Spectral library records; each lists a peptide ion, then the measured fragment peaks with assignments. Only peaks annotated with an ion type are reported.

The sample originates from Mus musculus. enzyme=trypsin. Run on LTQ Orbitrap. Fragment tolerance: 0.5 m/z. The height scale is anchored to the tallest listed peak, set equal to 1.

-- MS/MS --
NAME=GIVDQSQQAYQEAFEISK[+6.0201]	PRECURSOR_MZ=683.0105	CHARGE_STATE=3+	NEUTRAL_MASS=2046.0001
545.9 [0.448](b10²⁺) 561.0 [0.571](y9²⁺) 587.4 [0.294](y10-H2O²⁺) 596.2 [0.356](y10²⁺) 660.3 [0.901](y11²⁺)
665.4 [1.000](b12-H2O²⁺) 700.2 [0.836](y6) 709.9 [0.841](b13²⁺) 767.8 [0.458](y13²⁺) 832.0 [0.381](y14²⁺)
848.0 [0.483](b15²⁺) 889.7 [0.512](y15²⁺) 904.4 [0.943](b16²⁺) 927.4 [0.355](b9) 957.8 [0.644](y8)
Probability: 99%

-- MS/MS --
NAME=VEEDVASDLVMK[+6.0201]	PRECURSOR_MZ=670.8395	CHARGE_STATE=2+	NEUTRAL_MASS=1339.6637
201.3 [0.045](a2) 229.2 [0.104](b2) 284.3 [0.077](y2) 358.1 [0.063](b3) 383.3 [0.082](y3)
455.2 [0.093](b4-H2O) 473.1 [0.104](b4) 496.2 [0.083](y4) 544.4 [0.089](a5) 554.3 [0.046](b5-H2O)
572.3 [0.330](b5) 611.3 [0.098](y5) 643.5 [0.208](b6) 662.2 [0.183](parent-H2O²⁺) 698.5 [0.389](y6)
730.3 [0.045](b7) 769.3 [1.000](y7) 845.4 [0.053](b8) 868.5 [0.171](y8) 958.5 [0.130](b9)
983.6 [0.255](y9) 1039.4 [0.051](b10-H2O) 1057.3 [0.161](b10) 1094.6 [0.068](y10-H2O) 1112.7 [0.590](y10)
1188.5 [0.118](b11)
Probability: 99%

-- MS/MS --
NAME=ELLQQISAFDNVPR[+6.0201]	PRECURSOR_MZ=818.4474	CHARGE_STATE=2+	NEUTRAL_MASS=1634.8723
278.2 [0.241](y2) 491.3 [0.117](y4) 594.3 [0.130](b5-H2O) 707.2 [0.272](b6-H2O) 725.3 [0.200](b6)
753.2 [0.430](y6) 883.3 [0.139](b8) 911.4 [1.000](y8) 1012.3 [0.106](b9-H2O) 1024.5 [0.349](y9)
1030.4 [0.132](b9) 1152.4 [0.184](y10) 1340.4 [0.294](b12-H2O)
Probability: 99%

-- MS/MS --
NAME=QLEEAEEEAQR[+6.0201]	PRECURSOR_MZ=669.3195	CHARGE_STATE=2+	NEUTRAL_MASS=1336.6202
309.1 [0.022](y2) 483.1 [0.021](b4-NH3) 509.2 [0.057](y4) 554.1 [0.038](b5-NH3) 638.4 [0.094](y5)
660.3 [1.000](parent-H2O²⁺) 767.2 [0.135](y6) 812.4 [0.030](b7-NH3) 838.3 [0.092](y7) 949.3 [0.022](y8-H2O)
967.4 [0.050](y8) 1096.4 [0.064](y9) 1097.4 [0.018](y9 iso1)
Probability: 99%